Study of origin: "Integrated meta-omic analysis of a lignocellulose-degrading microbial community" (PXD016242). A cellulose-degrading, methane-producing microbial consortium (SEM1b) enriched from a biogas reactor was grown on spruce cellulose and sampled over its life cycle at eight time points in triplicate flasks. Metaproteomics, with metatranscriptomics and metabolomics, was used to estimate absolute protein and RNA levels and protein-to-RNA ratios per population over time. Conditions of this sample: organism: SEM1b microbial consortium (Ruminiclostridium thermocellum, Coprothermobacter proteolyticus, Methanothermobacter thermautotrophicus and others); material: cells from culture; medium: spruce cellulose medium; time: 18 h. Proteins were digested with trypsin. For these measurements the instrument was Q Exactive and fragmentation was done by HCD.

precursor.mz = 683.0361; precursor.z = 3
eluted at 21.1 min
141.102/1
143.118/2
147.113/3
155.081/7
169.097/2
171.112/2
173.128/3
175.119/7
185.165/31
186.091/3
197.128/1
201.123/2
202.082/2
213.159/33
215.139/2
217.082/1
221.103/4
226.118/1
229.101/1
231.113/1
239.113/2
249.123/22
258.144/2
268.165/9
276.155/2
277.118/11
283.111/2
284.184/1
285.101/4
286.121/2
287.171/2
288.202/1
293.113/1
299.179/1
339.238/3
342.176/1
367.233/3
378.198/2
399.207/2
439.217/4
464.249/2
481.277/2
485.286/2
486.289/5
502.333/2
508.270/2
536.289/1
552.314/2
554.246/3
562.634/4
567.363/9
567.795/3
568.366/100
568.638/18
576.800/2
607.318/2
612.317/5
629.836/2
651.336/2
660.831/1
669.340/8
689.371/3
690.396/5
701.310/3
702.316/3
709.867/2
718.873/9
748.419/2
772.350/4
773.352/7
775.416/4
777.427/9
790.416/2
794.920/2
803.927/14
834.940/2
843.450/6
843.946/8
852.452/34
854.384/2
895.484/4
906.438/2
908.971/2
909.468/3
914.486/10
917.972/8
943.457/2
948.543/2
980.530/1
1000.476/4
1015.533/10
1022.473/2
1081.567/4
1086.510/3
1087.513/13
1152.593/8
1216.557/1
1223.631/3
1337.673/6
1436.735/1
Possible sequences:
#1 LVMPGLVNAHTHSGMTILR, probability 0.99
Calculated monoisotopic mass: 2046.0867 Da
Mass error: -0.1 ppm
Share of listed intensity explained: 52%
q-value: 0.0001
Order not shown by the fragments: L1-V2, G14-M15, T16-I17
Peak annotations: 143.118 is internal GL-CO, 155.081 is internal PG, 171.112 is internal GL, 175.119 is y1, 185.165 is a2, 197.128 is internal TI-H2O, 213.159 is b2, 215.139 is internal TI, 221.103 is internal HT-H2O, 229.101 is internal MP, 239.113 is internal HT, 268.165 is internal PGL, 286.121 is internal MPG, 288.202 is y2, 367.233 is internal PGLV, 399.207 is internal MPGL, 481.277 is internal PGLVN, 502.333 is y4, 508.270 is y9(2+), 552.314 is internal PGLVNA, 567.795 is y10-H2O(2+), 568.638 is y16(3+), 576.800 is y10(2+), 612.317 is y11(2+), 660.831 is y12-NH3(2+), 669.340 is y12(2+), 690.396 is y6, 709.867 is y13-H2O(2+), 718.873 is y13(2+), 775.416 is y14(2+), 777.427 is y7, 794.920 is y15-H2O(2+), 803.927 is y15(2+), 843.450 is y16-H2O(2+), 843.946 is y16-NH3(2+), 852.452 is y16(2+), 908.971 is y17-H2O(2+), 909.468 is y17-H2O(2+) isotope, 914.486 is y8, 917.972 is y17(2+), 1015.533 is y9, 1152.593 is y10, 1223.631 is y11, 1337.673 is y12, 1436.735 is y13